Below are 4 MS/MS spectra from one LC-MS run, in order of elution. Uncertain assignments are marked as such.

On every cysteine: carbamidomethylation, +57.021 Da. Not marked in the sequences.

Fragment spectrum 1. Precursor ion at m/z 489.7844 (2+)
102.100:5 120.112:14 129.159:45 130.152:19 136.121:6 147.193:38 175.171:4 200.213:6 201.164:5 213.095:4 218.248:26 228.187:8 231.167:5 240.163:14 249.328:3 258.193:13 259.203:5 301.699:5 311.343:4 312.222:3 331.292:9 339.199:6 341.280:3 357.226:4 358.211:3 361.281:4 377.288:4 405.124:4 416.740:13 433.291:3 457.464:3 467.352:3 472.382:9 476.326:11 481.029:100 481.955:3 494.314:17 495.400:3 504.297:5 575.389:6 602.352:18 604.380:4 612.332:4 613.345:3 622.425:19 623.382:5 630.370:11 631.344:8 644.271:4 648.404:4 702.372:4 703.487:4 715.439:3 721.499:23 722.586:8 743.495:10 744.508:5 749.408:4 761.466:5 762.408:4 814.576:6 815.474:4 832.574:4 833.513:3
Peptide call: EQVKYIAK
Certainty: 60%
Also possible: none of these (40%)
Ions assigned: [(416.74, "b7^2+")]

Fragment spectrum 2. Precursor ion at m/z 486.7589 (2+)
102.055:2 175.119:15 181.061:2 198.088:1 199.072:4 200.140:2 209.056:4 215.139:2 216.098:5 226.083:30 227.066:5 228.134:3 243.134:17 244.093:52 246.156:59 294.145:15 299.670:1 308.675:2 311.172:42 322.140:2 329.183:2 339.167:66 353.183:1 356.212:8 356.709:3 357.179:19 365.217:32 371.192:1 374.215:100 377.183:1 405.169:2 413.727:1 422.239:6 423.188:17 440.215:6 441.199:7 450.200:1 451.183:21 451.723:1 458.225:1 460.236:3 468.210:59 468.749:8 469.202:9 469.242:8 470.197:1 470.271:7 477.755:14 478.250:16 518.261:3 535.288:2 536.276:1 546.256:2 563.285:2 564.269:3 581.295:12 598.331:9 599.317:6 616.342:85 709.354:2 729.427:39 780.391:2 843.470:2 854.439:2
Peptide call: ENLELQAR
Certainty: 99%
Share of listed intensity explained: 80%
Ions assigned: [(102.06, "a1"), (175.12, "y1"), (200.14, "NL-CO internal"), (215.14, "LE-CO internal"), (216.10, "a2"), (226.08, "b2-H2O"), (227.07, "b2-NH3"), (228.13, "NL internal"), (243.13, "LE internal"), (244.09, "b2"), (246.16, "y2"), (299.67, "y5-H2O^2+"), (308.68, "y5^2+"), (329.18, "a3"), (339.17, "b3-H2O"), (353.18, "ELQ-H2O internal"), (356.21, "y6-H2O^2+"), (357.18, "b3"), (365.22, "y6^2+"), (371.19, "ELQ internal"), (374.22, "y3"), (413.73, "y7-NH3^2+"), (422.24, "y7^2+"), (468.21, "b4-H2O"), (470.27, "y4-NH3"), (477.76, "p-H2O^2+"), (478.25, "p-NH3^2+"), (581.30, "b5-H2O"), (598.33, "y5-H2O"), (599.32, "y5-NH3"), (616.34, "y5"), (709.35, "b6-H2O"), (729.43, "y6"), (780.39, "b7-H2O"), (843.47, "y7")]

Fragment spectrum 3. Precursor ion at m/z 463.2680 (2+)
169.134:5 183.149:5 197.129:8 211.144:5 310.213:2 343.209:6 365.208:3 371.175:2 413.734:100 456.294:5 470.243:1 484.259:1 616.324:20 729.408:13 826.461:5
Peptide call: VPICIPAR
Certainty: 99%
Share of listed intensity explained: 100%
Ions assigned: [(169.13, "a2"), (183.15, "PI-CO internal"), (197.13, "b2"), (211.14, "PI internal"), (310.21, "b3"), (343.21, "y3"), (365.21, "y6^2+"), (371.18, "PIC internal"), (413.73, "y7^2+"), (456.29, "y4"), (470.24, "b4"), (484.26, "PICI internal"), (616.32, "y5"), (729.41, "y6"), (826.46, "y7")]

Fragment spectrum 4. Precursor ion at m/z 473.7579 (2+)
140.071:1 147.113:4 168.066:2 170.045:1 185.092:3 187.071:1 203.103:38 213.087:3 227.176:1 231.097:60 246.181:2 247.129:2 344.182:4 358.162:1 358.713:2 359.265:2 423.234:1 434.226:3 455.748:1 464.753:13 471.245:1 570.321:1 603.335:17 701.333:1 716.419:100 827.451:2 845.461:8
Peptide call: TELEDLVK
Certainty: 99%
Share of listed intensity explained: 93%
Ions assigned: [(147.11, "y1"), (203.10, "a2"), (213.09, "b2-H2O"), (231.10, "b2"), (246.18, "y2"), (344.18, "b3"), (358.16, "LED internal"), (358.71, "y6^2+"), (359.27, "y3"), (423.23, "y7^2+"), (464.75, "p-H2O^2+"), (471.25, "LEDL internal"), (603.34, "y5"), (701.33, "b6"), (716.42, "y6"), (827.45, "y7-H2O"), (845.46, "y7")]

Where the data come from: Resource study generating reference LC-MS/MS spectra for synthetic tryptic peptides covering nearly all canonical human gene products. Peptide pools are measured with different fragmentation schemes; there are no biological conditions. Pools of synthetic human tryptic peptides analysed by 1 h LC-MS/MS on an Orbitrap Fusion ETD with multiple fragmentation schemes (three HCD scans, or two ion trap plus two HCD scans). Sample details: run type: standard. Fragmentation | HCD. No biological sample was used; the peptides were synthesised.